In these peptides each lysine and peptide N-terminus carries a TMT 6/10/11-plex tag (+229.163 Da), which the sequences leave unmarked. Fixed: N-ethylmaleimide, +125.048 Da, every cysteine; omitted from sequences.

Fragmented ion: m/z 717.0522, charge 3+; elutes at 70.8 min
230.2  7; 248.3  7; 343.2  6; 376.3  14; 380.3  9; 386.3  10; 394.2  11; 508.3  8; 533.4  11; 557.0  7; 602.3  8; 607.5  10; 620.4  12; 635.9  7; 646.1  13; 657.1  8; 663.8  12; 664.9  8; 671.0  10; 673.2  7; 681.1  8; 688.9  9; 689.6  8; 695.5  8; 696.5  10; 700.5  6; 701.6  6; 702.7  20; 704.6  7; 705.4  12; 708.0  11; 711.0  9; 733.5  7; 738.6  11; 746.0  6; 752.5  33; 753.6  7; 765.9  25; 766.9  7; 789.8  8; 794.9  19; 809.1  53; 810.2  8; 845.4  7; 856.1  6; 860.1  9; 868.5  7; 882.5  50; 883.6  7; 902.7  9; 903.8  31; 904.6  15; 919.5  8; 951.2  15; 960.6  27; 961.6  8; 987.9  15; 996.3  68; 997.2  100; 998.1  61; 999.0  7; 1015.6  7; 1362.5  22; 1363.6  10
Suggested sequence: LSKPCCYIFPGGR
Certainty: 0.99
Mods: only the fixed ones
Formula: C93[13C]8H155N21[15N]2O24S2
Theoretical neutral mass: 2148.1266 Da
Matched intensity: 31%
Neutral mass: 2148.135 Da
Ions assigned:
m/z 386.3: y(4)+
m/z 533.4: y(5)+
m/z 646.1: y(6)+
m/z 1362.5: y(10)+
m/z 860.1: y(11)++
m/z 903.8: y(12)++
m/z 343.2: b(1)+
m/z 394.2: b(3)++
m/z 557.0: b(5)++
m/z 671.0: b(6)++
m/z 752.5: b(7)++
m/z 809.1: b(8)++
m/z 882.5: b(9)++
m/z 987.9: b(12)++
m/z 711.0: parent-H2O+++
m/z 1363.6: y(10)+ 13C

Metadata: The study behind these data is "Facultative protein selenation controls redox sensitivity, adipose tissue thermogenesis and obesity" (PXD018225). Source organism: Mus musculus. Enzyme: trypsin. Setup: LTQ Orbitrap Velos, CID. MS2 resolution: low (0.5 m/z tolerance).